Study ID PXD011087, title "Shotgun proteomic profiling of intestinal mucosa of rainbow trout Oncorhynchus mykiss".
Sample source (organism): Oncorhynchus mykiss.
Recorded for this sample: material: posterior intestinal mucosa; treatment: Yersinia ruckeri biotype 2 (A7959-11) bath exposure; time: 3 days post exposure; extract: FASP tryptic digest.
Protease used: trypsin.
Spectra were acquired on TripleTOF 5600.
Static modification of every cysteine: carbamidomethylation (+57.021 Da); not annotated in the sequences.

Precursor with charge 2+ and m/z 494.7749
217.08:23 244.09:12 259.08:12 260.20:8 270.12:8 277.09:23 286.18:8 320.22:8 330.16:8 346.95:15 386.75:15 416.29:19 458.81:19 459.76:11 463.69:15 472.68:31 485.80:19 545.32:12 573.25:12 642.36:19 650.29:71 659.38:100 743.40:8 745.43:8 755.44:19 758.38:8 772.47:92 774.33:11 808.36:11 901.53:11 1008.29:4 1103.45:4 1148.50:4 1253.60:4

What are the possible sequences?
SEINELKR [95%]

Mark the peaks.
217.08 (b2), 244.09 (NE internal), 330.16 (b3), 416.29 (y3), 573.25 (b5), 642.36 (y5-NH3), 659.38 (y5), 755.44 (y6-NH3), 772.47 (y6)